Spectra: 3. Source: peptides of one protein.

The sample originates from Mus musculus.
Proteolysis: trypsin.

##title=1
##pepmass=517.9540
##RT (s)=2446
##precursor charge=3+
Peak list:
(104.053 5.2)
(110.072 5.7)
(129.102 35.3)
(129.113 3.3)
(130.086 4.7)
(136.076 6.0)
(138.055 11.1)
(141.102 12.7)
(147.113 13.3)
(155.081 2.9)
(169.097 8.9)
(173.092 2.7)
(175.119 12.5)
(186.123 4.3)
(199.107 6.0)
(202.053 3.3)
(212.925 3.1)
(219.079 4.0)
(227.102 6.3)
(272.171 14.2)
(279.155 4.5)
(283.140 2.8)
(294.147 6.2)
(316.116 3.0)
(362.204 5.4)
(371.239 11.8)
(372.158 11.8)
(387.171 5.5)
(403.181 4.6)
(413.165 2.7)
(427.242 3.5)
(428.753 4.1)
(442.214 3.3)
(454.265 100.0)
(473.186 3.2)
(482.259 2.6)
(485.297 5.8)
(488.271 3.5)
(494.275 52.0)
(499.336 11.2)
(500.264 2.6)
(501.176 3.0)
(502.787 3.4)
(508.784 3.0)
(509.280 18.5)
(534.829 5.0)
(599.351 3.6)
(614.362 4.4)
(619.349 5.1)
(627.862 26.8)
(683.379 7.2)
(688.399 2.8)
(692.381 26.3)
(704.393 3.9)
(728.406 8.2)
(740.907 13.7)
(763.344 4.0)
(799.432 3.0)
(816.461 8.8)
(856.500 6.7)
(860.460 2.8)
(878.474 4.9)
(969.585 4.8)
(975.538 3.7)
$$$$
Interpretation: APEGEVLKNDKPVR [99%]
Fragment annotation: imm(R) (129.113), a2 (141.102), b2 (169.097), y1 (175.119), y3(2+) (186.123), EGE internal (316.116), y3 (371.239), PEGE internal (413.165), y7(2+) (428.753), y8(2+) (485.297), y13(3+) (494.275), y4 (499.336), y9(2+) (534.829), y10(2+) (599.351), y5 (614.362), y11-17(2+) (619.349), y11(2+) (627.862), y12-18(2+) (683.379), y12(2+) (692.381), y6 (728.406), y13(2+) (740.907), y7 (856.500), y8 (969.585)

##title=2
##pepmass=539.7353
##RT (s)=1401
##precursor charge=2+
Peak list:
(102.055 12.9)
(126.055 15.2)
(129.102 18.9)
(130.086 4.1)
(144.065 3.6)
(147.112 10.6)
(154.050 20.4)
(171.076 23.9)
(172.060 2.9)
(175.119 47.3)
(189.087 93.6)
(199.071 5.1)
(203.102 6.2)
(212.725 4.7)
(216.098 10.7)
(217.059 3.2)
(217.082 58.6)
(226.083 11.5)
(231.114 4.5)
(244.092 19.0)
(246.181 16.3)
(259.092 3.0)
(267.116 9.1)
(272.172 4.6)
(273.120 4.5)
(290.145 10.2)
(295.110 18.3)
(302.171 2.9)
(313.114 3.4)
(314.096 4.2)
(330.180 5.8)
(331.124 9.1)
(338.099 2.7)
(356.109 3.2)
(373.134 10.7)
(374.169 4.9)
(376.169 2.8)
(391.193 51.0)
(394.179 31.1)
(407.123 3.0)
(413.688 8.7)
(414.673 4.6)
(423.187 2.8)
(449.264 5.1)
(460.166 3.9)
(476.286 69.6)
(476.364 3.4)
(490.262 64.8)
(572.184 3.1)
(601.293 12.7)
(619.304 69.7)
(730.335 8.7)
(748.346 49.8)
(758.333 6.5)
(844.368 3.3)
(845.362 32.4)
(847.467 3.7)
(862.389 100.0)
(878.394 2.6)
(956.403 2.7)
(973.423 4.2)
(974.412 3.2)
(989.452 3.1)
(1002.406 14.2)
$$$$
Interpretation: SENEEVTDR [99%]
Fragment annotation: imm(E) (102.055), y1 (175.119), a2 (189.087), b2-18 (199.071), EN-28 internal (216.098), b2 (217.082), EN-18 internal (226.083), EN internal (244.092), EE internal (259.092), y2-17 (273.120), y2 (290.145), b3-18 (313.114), b3-17 (314.096), b3 (331.124), ENE internal (373.134), y3-17 (374.169), y3 (391.193), y7-17(2+) (423.187), b4 (460.166), y4 (490.262), b5-17 (572.184), y5-18 (601.293), y5 (619.304), y6-18 (730.335), y6 (748.346), y7-17 (845.362), y7 (862.389), y8-18 (973.423), y8-17 (974.412)

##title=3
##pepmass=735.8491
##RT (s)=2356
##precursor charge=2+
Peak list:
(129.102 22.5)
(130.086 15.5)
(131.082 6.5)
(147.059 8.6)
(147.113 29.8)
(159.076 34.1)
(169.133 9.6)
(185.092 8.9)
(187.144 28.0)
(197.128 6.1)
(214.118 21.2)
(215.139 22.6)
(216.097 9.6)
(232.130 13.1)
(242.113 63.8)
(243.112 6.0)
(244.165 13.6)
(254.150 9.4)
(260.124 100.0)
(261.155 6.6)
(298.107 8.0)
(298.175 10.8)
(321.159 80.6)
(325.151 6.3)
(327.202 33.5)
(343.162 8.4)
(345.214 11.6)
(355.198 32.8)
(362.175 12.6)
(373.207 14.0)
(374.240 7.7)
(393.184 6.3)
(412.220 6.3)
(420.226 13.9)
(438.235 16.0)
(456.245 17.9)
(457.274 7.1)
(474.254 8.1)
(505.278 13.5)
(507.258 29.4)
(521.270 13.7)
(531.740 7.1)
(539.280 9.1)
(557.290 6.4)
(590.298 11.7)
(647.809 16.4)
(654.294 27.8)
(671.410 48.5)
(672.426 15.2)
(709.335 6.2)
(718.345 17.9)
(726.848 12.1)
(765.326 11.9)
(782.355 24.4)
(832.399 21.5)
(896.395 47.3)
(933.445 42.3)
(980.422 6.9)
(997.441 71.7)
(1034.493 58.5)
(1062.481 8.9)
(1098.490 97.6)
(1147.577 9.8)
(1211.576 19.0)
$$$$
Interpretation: TGTLTTNQM[Oxidation]SVC[Propionamide]K [90%]
Fragment annotation: y1-18 (129.102), y1-17 (130.086), a2 (131.082), y1 (147.113), b2 (159.076), TL-28 internal (187.144), TL-18 internal (197.128), TL internal (215.139), TN internal (216.097), a3 (232.130), b3-18 (242.113), b3 (260.124), y2 (321.159), a4 (345.214), b4-18 (355.198), b4 (373.207), y3 (420.226), b5-18 (456.245), b5 (474.254), y4 (507.258), b6-18 (557.290), y5-64 (590.298), y11-18(2+) (647.809), y5 (654.294), p-18(2+) (726.848), y6-17 (765.326), y6 (782.355), y7-64 (832.399), y7 (896.395), y8-64 (933.445), y8-17 (980.422), y8 (997.441), y9-64 (1034.493), y9 (1098.490), y10-64 (1147.577), y10 (1211.576)

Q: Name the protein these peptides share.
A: Sarcoplasmic/endoplasmic reticulum calcium ATPase 1 (Atp2a1, Q8R429).

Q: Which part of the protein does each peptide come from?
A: TGTLTTNQMSVCK (353-365), APEGEVLKNDKPVR (390-403), SENEEVTDR (643-651).

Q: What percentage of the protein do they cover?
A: 4% of the protein: 36 of 994 residues.